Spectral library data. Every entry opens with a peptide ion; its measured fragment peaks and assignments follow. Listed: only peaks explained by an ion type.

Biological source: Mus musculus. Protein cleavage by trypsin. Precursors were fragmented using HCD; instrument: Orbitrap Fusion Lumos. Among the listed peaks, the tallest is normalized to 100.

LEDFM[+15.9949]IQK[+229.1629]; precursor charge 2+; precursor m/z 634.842
120.081 15 imm F
215.139 24 a2
230.170 26 whole tag
233.132 8 internal M[+15.9949]I-CO
235.108 11 internal DF-CO
243.134 20 b2
245.077 7 internal ED
261.127 4 internal M[+15.9949]I
263.103 5 internal DF
295.111 8 internal FM[+15.9949]
358.161 37 b3
374.135 7 internal EDF-H2O
376.276 65 y1
392.145 6 internal EDF
410.138 16 internal DFM[+15.9949]
486.324 10 y2-H2O
487.308 27 y2-NH3
504.334 100 y2
539.180 4 internal EDFM[+15.9949]
588.266 5 b5-CH4SO
617.418 80 y3
700.455 41 y4-CH4SO
764.453 12 y4
847.523 14 y5-CH4SO
962.550 19 y6-CH4SO
Confidence: 99%

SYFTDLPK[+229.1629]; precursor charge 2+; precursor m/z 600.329
120.081 25 imm F
136.076 7 imm Y
217.082 2 internal TD
221.128 3 internal FT-CO
223.108 40 a2
230.170 14 whole tag
231.113 4 internal FT-H2O
249.123 4 internal FT
251.103 15 b2
283.144 2 internal YF-CO
311.139 1 internal YF
346.140 9 internal FTD-H2O
364.150 7 internal FTD
376.276 22 y1
398.171 2 b3
473.329 100 y2
481.209 1 b4-H2O
568.402 1 y3-H2O
586.413 16 y3
701.439 10 y4
784.477 1 y5-H2O
802.487 10 y5
931.544 1 y6-H2O
949.554 3 y6
Confidence: 99%

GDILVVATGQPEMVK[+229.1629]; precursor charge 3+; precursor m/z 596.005
173.092 14 internal AT
185.164 8 internal LV-CO
199.108 19 internal PE-CO
213.160 9 internal LV
227.102 29 internal PE
230.170 29 whole tag
286.140 44 b3
358.143 9 internal PEM
371.229 8 a4
376.276 100 y1
399.224 14 b4
475.344 52 y2
498.292 10 b5
606.384 57 y3
735.427 21 y4
832.479 78 y5
Confidence: 99%